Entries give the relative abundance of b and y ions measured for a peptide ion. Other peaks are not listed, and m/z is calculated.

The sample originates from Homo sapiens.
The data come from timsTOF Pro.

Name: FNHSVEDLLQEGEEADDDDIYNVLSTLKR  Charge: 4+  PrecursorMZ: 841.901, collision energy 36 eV
(471.7194 52) b8²⁺; (486.2096 19) b4; (528.2615 29) b9²⁺; (547.3218 99) y9²⁺;
(592.2908 100) b10²⁺; (714.3206 33) b6; (717.4617 74) y6; (718.8908 71) y12²⁺;
(829.3475 53) b7; (833.9178 67) y14²⁺; (869.4363 92) y15²⁺; (933.9576 74) y16²⁺;
(942.4316 28) b8; (998.4789 71) y17²⁺; (1022.4243 17) b18²⁺; (1026.9896 49) y18²⁺;
(1055.5156 37) b9; (1091.5110 84) y19²⁺; (1206.7205 18) y10

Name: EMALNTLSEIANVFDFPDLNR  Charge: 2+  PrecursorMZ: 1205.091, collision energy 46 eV
(332.1275 72) b3; (402.2459 84) y3; (559.2545 100) b5; (614.3256 61) y5;
(761.3940 63) y6; (773.3862 69) b7; (860.4182 29) b8; (876.4210 88) y7;
(989.4608 56) b9; (1023.4894 42) y8; (1102.5449 70) b10; (1122.5579 9) y9;
(1173.5820 40) b11; (1307.6378 43) y11

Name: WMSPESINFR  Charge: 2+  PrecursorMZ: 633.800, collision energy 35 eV
(405.1591 57) b3; (436.2303 88) y3; (636.3464 11) y5; (765.3890 52) y6;
(862.4418 100) y7; (949.4738 96) y8; (1080.5143 20) y9

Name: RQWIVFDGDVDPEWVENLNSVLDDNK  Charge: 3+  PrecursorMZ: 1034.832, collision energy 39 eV
(471.2463 78) b3; (491.2096 100) y4; (584.3303 64) b4; (604.2937 46) y5;
(666.3226 76) b11²⁺; (680.3412 68) y12²⁺; (683.3987 62) b5; (703.3621 56) y6;
(714.8489 73) b12²⁺; (773.3808 82) y13²⁺; (779.3702 83) b13²⁺; (790.3941 60) y7;
(830.4672 42) b6; (872.4099 72) b14²⁺; (886.4285 43) y15²⁺; (904.4371 90) y8;
(921.9441 54) b15²⁺; (943.9420 49) y16²⁺; (945.4941 56) b7; (1017.5211 62) y9;
(1043.4869 50) b17²⁺; (1100.0289 58) b18²⁺; (1117.5425 30) b9; (1131.5641 25) y10;
(1137.0138 66) y20²⁺; (1216.6110 41) b10; (1260.6067 48) y11; (1331.6378 55) b11;
(1557.7333 90) b13

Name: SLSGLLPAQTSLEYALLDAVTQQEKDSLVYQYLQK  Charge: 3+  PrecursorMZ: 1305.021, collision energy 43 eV
(288.1554 5) b3; (345.1768 37) b4; (458.2609 60) b5; (571.3162 66) y9²⁺;
(571.3450 100) b6; (679.3774 58) y5; (739.4349 35) b8; (821.4278 90) y13²⁺;
(867.4935 22) b9; (1078.5471 38) y18²⁺; (1671.8589 36) y29²⁺

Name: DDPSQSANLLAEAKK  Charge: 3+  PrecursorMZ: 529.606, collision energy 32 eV
(275.2078 100) y2; (346.2449 53) y3; (543.2045 10) b5; (546.3246 57) y5;
(630.3513 88) y12²⁺; (659.4086 52) y6; (736.3912 79) y14²⁺; (815.3166 65) b8;
(886.5356 19) y8

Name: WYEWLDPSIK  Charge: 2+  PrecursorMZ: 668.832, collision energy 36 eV
(444.2816 100) y4; (479.1925 51) b3; (559.3086 76) y5; (672.3926 94) y6;
(858.4720 86) y7; (987.5146 65) y8; (1150.5779 88) y9

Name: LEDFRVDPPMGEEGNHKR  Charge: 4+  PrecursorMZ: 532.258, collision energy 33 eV
(438.2165 39) b7²⁺; (611.3372 61) y5; (626.2986 100) y11²⁺; (740.3798 34) y6;
(760.3988 45) b6; (869.4224 36) y7; (875.4258 46) b7; (926.4438 43) y8;
(972.4785 32) b8; (1057.4844 36) y9

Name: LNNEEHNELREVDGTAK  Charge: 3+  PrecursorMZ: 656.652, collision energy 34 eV
(342.1772 35) b3; (376.2191 100) y4; (491.2460 28) y5; (559.2960 20) y10²⁺;
(616.3175 30) y11²⁺; (689.8209 22) b11²⁺; (719.3570 40) y7; (739.3552 62) b12²⁺;
(749.3682 59) y13²⁺; (813.8895 19) y14²⁺; (870.9110 48) y15²⁺; (875.4581 45) y8;
(875.9032 24) b15²⁺; (911.4218 31) b16²⁺; (927.9325 64) y16²⁺; (1231.6277 24) y11

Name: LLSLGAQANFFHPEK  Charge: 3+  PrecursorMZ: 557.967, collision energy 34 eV
(227.1754 28) b2; (373.2082 27) y3; (559.2749 100) y9²⁺; (657.3355 42) y5;
(918.4468 66) y7; (989.4839 42) y8; (1015.5571 24) b10; (1245.6011 41) y11

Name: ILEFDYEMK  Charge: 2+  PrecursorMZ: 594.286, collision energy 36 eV
(227.1754 84) b2; (407.1959 93) y3; (570.2592 50) y4; (685.2861 30) y5;
(832.3546 70) y6; (961.3972 76) y7; (1074.4812 100) y8

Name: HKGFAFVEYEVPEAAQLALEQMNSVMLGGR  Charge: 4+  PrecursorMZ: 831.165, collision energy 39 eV
(289.1619 92) y3; (402.2459 26) y4; (470.2510 55) b4; (482.7388 48) y9²⁺;
(533.2864 89) y5; (540.2691 47) b9²⁺; (604.7904 63) b10²⁺; (632.3549 44) y6;
(654.3246 100) b11²⁺; (688.3566 34) b6; (719.3868 57) y7; (787.4250 39) b7;
(833.4298 55) y8; (902.4387 52) b16²⁺; (916.4676 65) b8; (958.9807 32) b17²⁺;
(959.4797 77) y18²⁺; (964.4703 71) y9; (994.4993 80) b18²⁺; (1051.0413 15) b19²⁺;
(1079.5309 35) b9; (1092.5288 41) y10; (1115.5626 53) b20²⁺; (1208.5735 56) b10;
(1221.5714 59) y11; (1307.6418 28) b11; (1334.6555 40) y12; (1646.8353 61) y15